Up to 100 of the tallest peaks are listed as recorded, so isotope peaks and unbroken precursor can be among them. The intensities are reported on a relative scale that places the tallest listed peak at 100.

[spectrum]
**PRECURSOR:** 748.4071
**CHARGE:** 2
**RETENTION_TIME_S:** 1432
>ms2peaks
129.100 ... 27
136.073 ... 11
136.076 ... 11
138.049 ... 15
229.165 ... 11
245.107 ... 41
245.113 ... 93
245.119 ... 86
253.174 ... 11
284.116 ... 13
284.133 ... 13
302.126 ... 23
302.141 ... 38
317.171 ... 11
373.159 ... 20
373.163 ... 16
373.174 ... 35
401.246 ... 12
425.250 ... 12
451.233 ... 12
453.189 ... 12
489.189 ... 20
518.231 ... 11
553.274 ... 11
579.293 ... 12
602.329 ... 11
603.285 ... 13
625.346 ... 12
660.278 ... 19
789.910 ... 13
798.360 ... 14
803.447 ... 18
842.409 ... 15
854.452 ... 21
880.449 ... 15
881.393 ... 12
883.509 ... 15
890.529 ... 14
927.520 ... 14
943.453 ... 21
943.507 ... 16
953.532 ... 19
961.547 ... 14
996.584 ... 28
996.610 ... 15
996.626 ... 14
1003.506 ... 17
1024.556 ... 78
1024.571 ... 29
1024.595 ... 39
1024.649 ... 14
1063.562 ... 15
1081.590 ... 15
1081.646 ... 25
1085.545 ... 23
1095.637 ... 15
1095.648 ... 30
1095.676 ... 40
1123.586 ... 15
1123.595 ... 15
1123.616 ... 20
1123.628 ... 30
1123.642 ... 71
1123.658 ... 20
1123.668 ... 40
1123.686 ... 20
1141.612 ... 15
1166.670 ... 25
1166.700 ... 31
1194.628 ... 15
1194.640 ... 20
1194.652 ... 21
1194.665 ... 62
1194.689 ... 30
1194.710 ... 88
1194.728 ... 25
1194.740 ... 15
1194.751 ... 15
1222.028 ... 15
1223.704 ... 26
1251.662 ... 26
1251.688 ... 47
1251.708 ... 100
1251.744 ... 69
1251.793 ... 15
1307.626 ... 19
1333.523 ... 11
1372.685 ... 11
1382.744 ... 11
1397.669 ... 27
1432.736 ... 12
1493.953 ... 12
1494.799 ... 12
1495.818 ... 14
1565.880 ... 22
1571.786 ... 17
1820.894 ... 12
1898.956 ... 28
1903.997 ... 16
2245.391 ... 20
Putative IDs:
1) IGPSTIRDLAVAGPE [99%]
Modifications: none; Molecular formula: C65H110N18O22; Backbone bonds with an ion: 7 of 14; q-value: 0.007; From protein: Major vault protein (MVP, Q14764); Location: 802-816; Species: Homo sapiens; Measured neutral mass: 1494.800 Da
Annotation: 245.113 [y(2)], 373.174 [y(4)], 1141.612 [y(11)], 1382.744 [y(14)], 953.532 [b(9)], 1024.571 [b(10)], 1123.642 [b(11)], 1194.689 [b(12)], 1251.708 [b(13)], 1123.616 [y(11)-H2O], 996.584 [a(10)], 1095.648 [a(11)], 1223.704 [a(13)], 1495.818 [parent]

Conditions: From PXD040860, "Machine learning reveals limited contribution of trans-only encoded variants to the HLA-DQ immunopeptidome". The analysed material came from Homo sapiens. Recorded for this sample: run type: fraction series; strain: IHW09052; material: HLA-homozygous B lymphoblastoid cells; medium: RPMI with 15% fetal bovine serum and sodium pyruvate; extract: HLA-DQ-bound peptides (SPVL3 antibody affinity eluate); fraction: RP-HPLC fraction 22. The peptides were measured without protease digestion. The instrument in this experiment was TripleTOF 5600.